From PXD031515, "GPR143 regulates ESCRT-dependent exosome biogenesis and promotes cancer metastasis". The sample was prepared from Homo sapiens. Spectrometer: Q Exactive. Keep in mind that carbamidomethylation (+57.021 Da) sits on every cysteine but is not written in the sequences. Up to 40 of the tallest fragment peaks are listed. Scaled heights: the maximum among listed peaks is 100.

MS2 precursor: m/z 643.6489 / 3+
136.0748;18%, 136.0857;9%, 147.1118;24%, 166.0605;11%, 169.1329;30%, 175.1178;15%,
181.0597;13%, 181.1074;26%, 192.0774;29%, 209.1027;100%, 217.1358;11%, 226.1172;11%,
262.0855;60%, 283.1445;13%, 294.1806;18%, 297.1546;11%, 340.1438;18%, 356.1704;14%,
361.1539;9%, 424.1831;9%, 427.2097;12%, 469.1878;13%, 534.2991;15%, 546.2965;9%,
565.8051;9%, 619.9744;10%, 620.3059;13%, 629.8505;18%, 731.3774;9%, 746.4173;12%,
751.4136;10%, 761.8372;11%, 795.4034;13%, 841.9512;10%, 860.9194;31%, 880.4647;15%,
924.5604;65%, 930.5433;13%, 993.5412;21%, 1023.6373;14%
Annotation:
147.1118  y1 +K
294.1806  y2 +F
751.4136  y6
880.4647  y7 +E
993.5412  y8 +L
565.8051  y9(2+) +H
629.8505  y10(2+) +K
795.4034  y13(2+) +ESD
860.9194  y14(2+) +M
619.9744  y15(3+) +H
209.1027  b2 +AH
340.1438  b3 +M
469.1878  b4 +E
761.8372  b13(2+)
181.1074  a2
620.3059  y15(3+)+i
Best match: AHMESDKHLEALCLFK (confidence 99%)
Chemical formula: C84H133N23O25S2; Precursor error: -1.8 ppm; Explained intensity: 45%; Bonds covered: 12 of 15; Protein match: Nuclear pore complex protein Nup98-Nup96 (NUP98, P52948); Species: Homo sapiens